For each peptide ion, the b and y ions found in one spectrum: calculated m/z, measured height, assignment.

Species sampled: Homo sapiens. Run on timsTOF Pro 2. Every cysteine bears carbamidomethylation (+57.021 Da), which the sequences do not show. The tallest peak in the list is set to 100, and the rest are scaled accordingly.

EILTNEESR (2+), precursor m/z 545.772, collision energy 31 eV
<pre>
picco 243.134 int. 50 b2
picco 262.151 int. 45 y2
picco 391.194 int. 34 y3
picco 520.236 int. 55 y4
picco 634.279 int. 96 y5
picco 735.327 int. 100 y6
picco 848.411 int. 71 y7
</pre>

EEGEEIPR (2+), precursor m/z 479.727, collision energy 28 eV
<pre>
picco 259.092 int. 18 b2
picco 272.172 int. 31 y2
picco 316.114 int. 17 b3
picco 385.256 int. 44 y3
picco 445.157 int. 18 b4
picco 514.298 int. 100 y4
picco 574.199 int. 10 b5
picco 643.341 int. 21 y5
picco 700.362 int. 75 y6
picco 829.405 int. 19 y7
</pre>

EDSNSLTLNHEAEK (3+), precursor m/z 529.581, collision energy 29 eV
<pre>
picco 245.077 int. 14 b2
picco 276.155 int. 42 y2
picco 332.109 int. 11 b3
picco 347.193 int. 29 y3
picco 364.172 int. 18 y6++
picco 420.714 int. 35 y7++
picco 471.238 int. 100 y8++
picco 476.235 int. 34 y4
picco 527.780 int. 46 y9++
picco 533.184 int. 17 b5
picco 571.296 int. 35 y10++
picco 613.294 int. 43 y5
picco 628.318 int. 18 y11++
picco 671.833 int. 11 y12++
picco 720.815 int. 5 b13++
picco 727.337 int. 50 y6
picco 729.347 int. 16 y13++
picco 747.316 int. 6 b7
picco 840.421 int. 45 y7
picco 941.469 int. 12 y8
</pre>

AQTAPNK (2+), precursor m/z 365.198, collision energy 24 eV
<pre>
picco 200.103 int. 21 b2
picco 261.156 int. 20 y2
picco 301.151 int. 29 b3
picco 358.208 int. 100 y3
picco 429.246 int. 45 y4
picco 530.293 int. 33 y5
picco 658.352 int. 9 y6
</pre>

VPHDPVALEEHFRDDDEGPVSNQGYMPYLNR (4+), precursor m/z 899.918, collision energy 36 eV
<pre>
picco 289.162 int. 28 y2
picco 331.685 int. 31 y5++
picco 334.187 int. 47 b3
picco 397.205 int. 44 y6++
picco 402.246 int. 7 y3
picco 449.214 int. 47 b4
picco 478.737 int. 45 y7++
picco 507.247 int. 24 y8++
picco 565.309 int. 43 y4
picco 571.277 int. 74 y9++
picco 612.804 int. 39 b11++
picco 628.298 int. 22 y10++
picco 662.362 int. 100 y5
picco 671.814 int. 60 y11++
picco 764.389 int. 39 b13++
picco 769.875 int. 43 y13++
picco 793.403 int. 69 y6
picco 798.385 int. 37 y14++
picco 829.457 int. 23 b8
picco 920.420 int. 19 y16++
picco 936.929 int. 24 b16++
picco 956.466 int. 10 y7
picco 1001.451 int. 7 b17++
picco 1013.487 int. 81 y8
picco 1029.961 int. 42 b18++
picco 1128.022 int. 19 b20++
picco 1141.546 int. 8 y9
picco 1171.538 int. 8 b21++
picco 1228.559 int. 27 b22++
picco 1255.589 int. 32 y10
picco 1292.589 int. 10 b23++
picco 1402.631 int. 7 b25++
</pre>

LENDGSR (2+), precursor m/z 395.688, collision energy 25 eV
<pre>
picco 243.134 int. 25 b2
picco 262.151 int. 25 y2
picco 319.172 int. 36 y3
picco 434.199 int. 60 y4
picco 548.242 int. 100 y5
picco 677.285 int. 59 y6
</pre>

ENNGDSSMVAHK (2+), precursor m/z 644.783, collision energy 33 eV
<pre>
picco 244.093 int. 44 b2
picco 284.172 int. 49 y2
picco 355.209 int. 94 y3
picco 358.136 int. 12 b3
picco 454.277 int. 37 y4
picco 530.184 int. 20 b5
picco 585.318 int. 70 y5
picco 672.350 int. 21 y6
picco 759.382 int. 100 y7
picco 835.289 int. 26 b8
picco 874.409 int. 32 y8
picco 931.430 int. 61 y9
picco 1045.473 int. 11 y10
picco 1142.453 int. 22 b11
</pre>

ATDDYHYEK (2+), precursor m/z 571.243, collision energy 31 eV
<pre>
picco 276.155 int. 36 y2
picco 288.119 int. 79 b3
picco 403.146 int. 34 b4
picco 439.219 int. 40 y3
picco 566.209 int. 54 b5
picco 576.278 int. 100 y4
picco 703.268 int. 64 b6
picco 739.341 int. 89 y5
picco 854.368 int. 79 y6
picco 866.332 int. 34 b7
picco 969.395 int. 71 y7
picco 995.374 int. 14 b8
picco 1070.443 int. 41 y8
</pre>

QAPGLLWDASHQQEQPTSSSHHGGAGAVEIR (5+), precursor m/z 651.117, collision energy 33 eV
<pre>
picco 288.203 int. 34 y2
picco 297.156 int. 9 b3
picco 354.177 int. 19 b4
picco 467.261 int. 33 b5
picco 483.759 int. 100 y10++
picco 516.314 int. 42 y4
picco 552.289 int. 53 y11++
picco 580.345 int. 46 b6
picco 587.351 int. 24 y5
picco 588.793 int. 53 b11++
picco 595.805 int. 55 y12++
picco 639.321 int. 51 y13++
picco 644.373 int. 37 y6
picco 682.837 int. 78 y14++
picco 733.361 int. 9 y15++
picco 772.431 int. 45 y8
picco 781.373 int. 52 b14++
picco 781.887 int. 81 y16++
picco 829.453 int. 77 y9
picco 845.403 int. 45 b15++
picco 845.916 int. 23 y17++
picco 893.929 int. 38 b16++
picco 966.512 int. 35 y10
picco 974.467 int. 36 y19++
picco 1031.485 int. 12 b19++
picco 1039.521 int. 24 b10
</pre>